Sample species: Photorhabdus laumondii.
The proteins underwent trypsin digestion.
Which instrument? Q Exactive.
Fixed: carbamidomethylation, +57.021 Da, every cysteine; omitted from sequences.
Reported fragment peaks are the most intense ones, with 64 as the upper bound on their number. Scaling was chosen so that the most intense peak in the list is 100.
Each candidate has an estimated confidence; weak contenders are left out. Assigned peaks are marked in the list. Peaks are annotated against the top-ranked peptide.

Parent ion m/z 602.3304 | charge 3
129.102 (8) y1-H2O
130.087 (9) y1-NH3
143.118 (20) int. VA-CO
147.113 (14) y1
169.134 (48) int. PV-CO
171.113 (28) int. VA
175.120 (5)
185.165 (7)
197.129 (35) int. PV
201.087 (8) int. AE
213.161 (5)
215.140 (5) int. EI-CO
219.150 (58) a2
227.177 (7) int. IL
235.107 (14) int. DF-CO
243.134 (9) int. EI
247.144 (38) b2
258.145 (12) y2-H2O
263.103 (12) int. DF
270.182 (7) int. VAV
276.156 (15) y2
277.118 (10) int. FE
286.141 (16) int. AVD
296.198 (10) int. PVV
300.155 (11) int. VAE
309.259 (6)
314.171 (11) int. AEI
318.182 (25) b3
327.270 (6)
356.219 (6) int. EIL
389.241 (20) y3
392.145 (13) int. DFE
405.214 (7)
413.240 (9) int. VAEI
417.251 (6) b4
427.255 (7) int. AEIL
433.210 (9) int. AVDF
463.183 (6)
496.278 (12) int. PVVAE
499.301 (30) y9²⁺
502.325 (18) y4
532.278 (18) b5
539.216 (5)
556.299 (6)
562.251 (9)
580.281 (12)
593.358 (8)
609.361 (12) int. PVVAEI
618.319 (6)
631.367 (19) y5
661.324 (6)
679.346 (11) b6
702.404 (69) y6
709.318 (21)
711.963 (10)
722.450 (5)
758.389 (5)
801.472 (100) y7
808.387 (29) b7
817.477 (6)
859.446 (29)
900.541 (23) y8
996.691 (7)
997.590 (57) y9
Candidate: FVAVDFEPVVAEILEK, high, 99%
Error: +1.9 ppm | Intensity explained: 83% | Protein: tRNA sulfurtransferase (thiI, Q7N0J9)